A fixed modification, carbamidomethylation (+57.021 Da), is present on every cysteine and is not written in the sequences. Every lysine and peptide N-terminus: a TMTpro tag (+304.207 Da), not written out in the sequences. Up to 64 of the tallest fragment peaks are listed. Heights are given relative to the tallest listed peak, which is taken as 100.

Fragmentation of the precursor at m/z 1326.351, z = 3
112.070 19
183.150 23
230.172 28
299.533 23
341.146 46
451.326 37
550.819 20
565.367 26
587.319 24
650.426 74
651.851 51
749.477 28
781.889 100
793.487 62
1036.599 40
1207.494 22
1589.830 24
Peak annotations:
| m/z | ion |
|---|---|
| 451.326 | y1 |
| 650.426 | y3 |
| 749.477 | y4 |
| 565.367 | b2 |
| 793.487 | b4 |
| 1036.599 | b6 |
| 587.319 | b7++ |
| 651.851 | b8++ |
| 781.889 | b10++ |
Top hit: FILDGWHEMEPENPLFQPSPSMNNLVAQK - high
Intensity explained: 68% | Backbone bonds with an ion: 9 of 28 | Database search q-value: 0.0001 | Source protein: Hydroxyacyl-coenzyme A dehydrogenase, mitochondrial (Hadh, Q61425) | Order taken from the database: F1-I2, L3-D4, G5-W6, M9-E10, P11-L25, A27-Q28

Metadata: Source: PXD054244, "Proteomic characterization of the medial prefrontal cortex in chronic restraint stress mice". Source species: Mus musculus. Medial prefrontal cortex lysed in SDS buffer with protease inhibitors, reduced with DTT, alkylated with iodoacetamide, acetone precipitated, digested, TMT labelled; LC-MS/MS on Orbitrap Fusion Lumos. Experimental condition: material: medial prefrontal cortex. Digestion was done with trypsin. Measured on Orbitrap Fusion Lumos.